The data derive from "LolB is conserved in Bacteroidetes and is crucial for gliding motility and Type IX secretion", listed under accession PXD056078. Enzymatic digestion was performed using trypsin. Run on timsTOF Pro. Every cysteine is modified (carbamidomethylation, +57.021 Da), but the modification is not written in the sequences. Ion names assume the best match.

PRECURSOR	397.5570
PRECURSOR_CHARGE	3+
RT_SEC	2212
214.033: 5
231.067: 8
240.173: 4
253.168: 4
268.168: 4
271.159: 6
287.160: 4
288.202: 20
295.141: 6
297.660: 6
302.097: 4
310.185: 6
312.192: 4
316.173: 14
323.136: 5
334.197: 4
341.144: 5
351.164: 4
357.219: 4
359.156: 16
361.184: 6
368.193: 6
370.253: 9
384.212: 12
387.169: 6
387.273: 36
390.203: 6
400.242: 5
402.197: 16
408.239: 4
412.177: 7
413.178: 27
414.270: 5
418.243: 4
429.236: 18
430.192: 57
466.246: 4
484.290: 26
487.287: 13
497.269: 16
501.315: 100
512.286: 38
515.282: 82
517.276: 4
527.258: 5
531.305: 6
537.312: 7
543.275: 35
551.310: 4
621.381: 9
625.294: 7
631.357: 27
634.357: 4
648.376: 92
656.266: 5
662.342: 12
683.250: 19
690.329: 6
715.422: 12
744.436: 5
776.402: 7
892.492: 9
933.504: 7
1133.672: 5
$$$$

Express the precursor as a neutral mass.
Computed: 1189.649 Da. Method: (m/z − 1.00728) × 3.

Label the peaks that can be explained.
y_2 = 288.202 | int DDA = 302.097 | b_3-H2O = 341.144 | b_3 = 359.156 | int FNV = 361.184 | y_3 = 387.273 | a_4 = 402.197 | y_7-NH3^2 = 408.239 | b_4-H2O = 412.177 | b_4 = 430.192 | y_4-NH3 = 484.290 | y_4 = 501.315 | a_5 = 515.282 | b_5 = 543.275 | y_5-NH3 = 631.357 | y_5 = 648.376 | y_6-NH3 = 744.436

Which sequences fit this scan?
KDDAIFNVLR
Probability: 99%
Runners-up: nothing close

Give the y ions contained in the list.
y2, y3, y4 and y5.